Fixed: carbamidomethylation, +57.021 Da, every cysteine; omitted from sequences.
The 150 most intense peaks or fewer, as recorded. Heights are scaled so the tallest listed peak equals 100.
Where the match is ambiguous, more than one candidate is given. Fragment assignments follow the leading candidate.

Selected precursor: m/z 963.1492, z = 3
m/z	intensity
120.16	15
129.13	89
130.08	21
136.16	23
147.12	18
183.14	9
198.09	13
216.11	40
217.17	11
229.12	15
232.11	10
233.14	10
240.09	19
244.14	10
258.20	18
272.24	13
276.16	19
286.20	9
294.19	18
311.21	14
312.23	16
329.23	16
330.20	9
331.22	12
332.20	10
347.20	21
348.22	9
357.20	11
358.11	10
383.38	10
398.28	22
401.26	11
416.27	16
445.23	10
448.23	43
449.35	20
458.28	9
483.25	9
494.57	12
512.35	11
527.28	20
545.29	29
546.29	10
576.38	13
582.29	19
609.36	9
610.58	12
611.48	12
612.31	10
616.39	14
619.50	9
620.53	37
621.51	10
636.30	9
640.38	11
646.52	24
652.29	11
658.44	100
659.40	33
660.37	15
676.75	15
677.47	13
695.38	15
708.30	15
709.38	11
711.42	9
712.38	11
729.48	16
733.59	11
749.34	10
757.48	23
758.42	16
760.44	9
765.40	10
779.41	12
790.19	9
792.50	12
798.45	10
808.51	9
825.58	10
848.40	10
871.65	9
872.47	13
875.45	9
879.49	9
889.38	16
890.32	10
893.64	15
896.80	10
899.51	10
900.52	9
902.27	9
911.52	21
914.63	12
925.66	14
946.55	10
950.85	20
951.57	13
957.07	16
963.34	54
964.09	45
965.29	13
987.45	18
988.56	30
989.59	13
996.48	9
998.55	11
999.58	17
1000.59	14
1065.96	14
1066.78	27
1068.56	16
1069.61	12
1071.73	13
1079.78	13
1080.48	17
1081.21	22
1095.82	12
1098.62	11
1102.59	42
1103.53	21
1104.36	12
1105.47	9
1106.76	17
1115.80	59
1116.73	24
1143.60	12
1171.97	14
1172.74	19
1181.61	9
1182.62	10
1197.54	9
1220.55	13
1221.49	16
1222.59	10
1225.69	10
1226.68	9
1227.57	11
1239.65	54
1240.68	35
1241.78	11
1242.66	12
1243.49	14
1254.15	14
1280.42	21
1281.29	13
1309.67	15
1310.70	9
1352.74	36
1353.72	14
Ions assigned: 147.12 -> y1+ | 276.16 -> y2+ | 347.20 -> y3+ | 448.23 -> y4+ | 757.48 -> y7+ | 1102.59 -> y10+ | 1239.65 -> y11+ | 620.53 -> y11++ | 1352.74 -> y12+ | 733.59 -> y13++ | 790.19 -> y14++ | 1280.42 -> y23++ | 329.23 -> b3+ | 416.27 -> b4+ | 545.29 -> b5+ | 729.48 -> b7+ | 889.38 -> b8+ | 988.56 -> b9+ | 576.38 -> b10++ | 1309.67 -> b12+ | 893.64 -> b16++ | 129.13 -> y1-H2O+ | 258.20 -> y2-H2O+ | 183.14 -> b2-H2O+ | 311.21 -> b3-H2O+ | 312.23 -> b3-NH3+ | 398.28 -> b4-H2O+ | 527.28 -> b5-H2O+ or y14+++ | 640.38 -> b6-H2O+ or y6-H2O+ | 658.44 -> y6+ or b6+ | 872.47 -> y8+ or b8-NH3+ | 1115.80 -> y20++ or b20++ | 136.16 -> immonium Y | 546.29 -> b5+ M+1 | 890.32 -> b8+ M+1 | 989.59 -> b9+ M+1 | 1103.53 -> y10+ M+1 | 1240.68 -> y11+ M+1 | 1310.70 -> b12+ M+1 | 1353.72 -> y12+ M+1
Possible identities:
* [Acetyl]-ASKSELACVYSALILHDDDVPITAEK | 98%
PTMs: acetylation on the N-terminus | Chemical formula: C126H203N31O44S | Intensity explained: 40% | Backbone bonds with an ion: 17 of 25 | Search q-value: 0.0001 | Neutral mass: 2886.426 Da | Order not fixed by the main ion series: A1-K3, L6-A7, S11-A12, V20-I22

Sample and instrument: The sample was taken from Exaiptasia diaphana. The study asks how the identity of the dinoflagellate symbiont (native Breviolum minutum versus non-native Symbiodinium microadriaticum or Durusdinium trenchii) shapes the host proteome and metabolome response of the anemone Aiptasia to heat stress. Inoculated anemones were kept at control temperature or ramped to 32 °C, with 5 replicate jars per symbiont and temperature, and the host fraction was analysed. Conditions of this sample: material: host tissue fraction (symbionts removed). The sample was digested using trypsin. Fragmentation was carried out by HCD, with Orbitrap Fusion Lumos as the instrument. Expect fragment mass errors of up to 0.5 m/z.